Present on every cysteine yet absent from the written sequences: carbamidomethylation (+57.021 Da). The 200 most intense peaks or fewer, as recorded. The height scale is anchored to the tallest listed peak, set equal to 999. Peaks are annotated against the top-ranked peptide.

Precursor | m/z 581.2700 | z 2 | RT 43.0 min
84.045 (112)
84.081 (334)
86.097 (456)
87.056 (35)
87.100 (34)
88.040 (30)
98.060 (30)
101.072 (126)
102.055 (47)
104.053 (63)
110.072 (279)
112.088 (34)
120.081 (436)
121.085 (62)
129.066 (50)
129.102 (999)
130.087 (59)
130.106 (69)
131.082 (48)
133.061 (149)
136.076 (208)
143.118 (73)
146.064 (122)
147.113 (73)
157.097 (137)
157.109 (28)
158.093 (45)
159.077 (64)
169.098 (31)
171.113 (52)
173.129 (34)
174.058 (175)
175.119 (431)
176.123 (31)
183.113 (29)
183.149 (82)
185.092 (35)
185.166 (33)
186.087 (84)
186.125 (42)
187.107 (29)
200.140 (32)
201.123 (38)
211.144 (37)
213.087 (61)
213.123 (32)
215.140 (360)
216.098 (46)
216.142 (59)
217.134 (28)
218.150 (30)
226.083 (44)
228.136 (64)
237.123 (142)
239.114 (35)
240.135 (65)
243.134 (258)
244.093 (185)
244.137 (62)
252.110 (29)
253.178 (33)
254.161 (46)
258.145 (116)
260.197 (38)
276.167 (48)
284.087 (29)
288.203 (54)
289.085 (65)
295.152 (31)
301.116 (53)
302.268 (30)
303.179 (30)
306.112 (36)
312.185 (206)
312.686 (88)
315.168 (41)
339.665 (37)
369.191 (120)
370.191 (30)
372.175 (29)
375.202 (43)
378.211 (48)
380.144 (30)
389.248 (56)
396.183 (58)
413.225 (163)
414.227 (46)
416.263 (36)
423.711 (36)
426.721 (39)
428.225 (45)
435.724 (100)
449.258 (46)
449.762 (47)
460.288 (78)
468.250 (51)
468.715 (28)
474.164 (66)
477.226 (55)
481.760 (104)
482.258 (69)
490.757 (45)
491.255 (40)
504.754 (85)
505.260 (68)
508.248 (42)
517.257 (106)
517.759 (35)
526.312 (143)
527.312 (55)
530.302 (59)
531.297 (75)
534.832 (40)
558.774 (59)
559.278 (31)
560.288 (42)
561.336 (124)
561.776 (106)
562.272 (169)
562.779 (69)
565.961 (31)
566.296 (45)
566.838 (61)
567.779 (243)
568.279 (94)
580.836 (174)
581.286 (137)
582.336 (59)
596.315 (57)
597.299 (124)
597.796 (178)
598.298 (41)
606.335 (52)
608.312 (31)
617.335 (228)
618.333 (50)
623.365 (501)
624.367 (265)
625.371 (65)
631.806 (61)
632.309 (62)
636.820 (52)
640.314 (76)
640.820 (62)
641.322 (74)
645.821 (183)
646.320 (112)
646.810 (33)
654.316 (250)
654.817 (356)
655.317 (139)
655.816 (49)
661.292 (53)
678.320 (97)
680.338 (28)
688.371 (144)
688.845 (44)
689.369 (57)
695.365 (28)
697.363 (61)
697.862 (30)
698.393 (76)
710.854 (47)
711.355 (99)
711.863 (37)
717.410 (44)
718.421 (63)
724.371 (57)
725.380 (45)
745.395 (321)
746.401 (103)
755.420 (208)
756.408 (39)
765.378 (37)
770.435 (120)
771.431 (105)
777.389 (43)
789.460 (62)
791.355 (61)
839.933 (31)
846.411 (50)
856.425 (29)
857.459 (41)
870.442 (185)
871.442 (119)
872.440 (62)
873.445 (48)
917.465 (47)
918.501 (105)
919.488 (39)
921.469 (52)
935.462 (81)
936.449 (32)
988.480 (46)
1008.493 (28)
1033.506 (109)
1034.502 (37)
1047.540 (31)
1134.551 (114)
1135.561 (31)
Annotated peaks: 175.12: y1, 288.20: y2, 416.26: y3, 530.30: y4, 617.34: y5, 688.37: y6, 745.40: y7, 988.48: y9, 174.06: b1, 289.09: b2, 474.16: b4, 157.11: y1-H2O, 158.09: y1-NH3, 856.43: y8-NH3, 428.23: y8-H2O++, 146.06: a1, 84.05: imm Q-NH3, 86.10: imm L/I, 87.06: imm N, 88.04: imm D, 101.07: imm Q, 104.05: imm M, 112.09: imm R-NH3, 87.10: imm L/I M+1, 176.12: y1 M+1, 618.33: y5 M+1, 689.37: y6 M+1, 746.40: y7 M+1
Proposed sequence: (+42.01)-MDQGASNQIR (99%)
Monoisotopic mass: 1160.5244 Da
Intensity explained: 17%
Cleavages seen: 9 of 9
Protein match: Uncharacterized protein (Esi_0062_0090, D8LR53)
Position in protein: 1-10
Observed mass: 1160.525 Da
Probable second peptide in the scan: KYSQGNVSAVGVTYDGHTALTR (4+, m/z 581.80): 276.17: y2, 389.25: y3, 460.29: y4, 561.34: y5, 678.32: b6, 698.39: y6, 755.42: y7, 777.39: b7, 870.44: y8, 935.46: b9, 1033.51: y9, 1134.55: y10

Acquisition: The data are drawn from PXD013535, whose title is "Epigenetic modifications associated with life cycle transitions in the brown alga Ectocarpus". In terms of species, the sample is from Ectocarpus siliculosus. The protein sample was treated with trypsin for digestion. Setup: Q Exactive HF-X, HCD.